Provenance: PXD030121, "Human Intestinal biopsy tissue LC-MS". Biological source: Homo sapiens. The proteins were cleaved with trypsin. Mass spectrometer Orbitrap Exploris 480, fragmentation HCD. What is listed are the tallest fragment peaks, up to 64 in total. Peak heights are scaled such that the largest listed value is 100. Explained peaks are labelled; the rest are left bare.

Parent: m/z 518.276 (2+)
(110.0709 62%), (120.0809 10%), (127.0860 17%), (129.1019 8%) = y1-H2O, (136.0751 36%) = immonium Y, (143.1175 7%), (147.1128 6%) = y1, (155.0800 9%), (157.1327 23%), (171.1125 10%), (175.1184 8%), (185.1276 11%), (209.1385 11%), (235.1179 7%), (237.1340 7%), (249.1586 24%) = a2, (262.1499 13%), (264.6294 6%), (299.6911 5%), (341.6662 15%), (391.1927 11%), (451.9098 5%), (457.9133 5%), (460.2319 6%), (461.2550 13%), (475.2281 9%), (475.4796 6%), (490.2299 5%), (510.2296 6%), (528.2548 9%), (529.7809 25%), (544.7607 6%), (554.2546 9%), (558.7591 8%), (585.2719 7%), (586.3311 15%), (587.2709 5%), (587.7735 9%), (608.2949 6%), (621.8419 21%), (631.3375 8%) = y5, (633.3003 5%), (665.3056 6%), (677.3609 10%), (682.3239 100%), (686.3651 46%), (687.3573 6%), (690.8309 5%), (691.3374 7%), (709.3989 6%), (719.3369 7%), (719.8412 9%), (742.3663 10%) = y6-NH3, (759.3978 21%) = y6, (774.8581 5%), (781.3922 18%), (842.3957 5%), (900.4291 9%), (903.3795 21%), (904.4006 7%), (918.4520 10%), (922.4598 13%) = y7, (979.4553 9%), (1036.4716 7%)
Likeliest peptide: LYQDQLQK
Chance of being right: 90%
Runners-up: -
PTMs: none
Formula: C46H74N12O15
Share of listed intensity explained: 15%
Bonds covered: 4 of 7
From protein: Torsin-1B (TOR1B, O14657)
Taxon: Homo sapiens
Stretches of unproven order: D4-Q7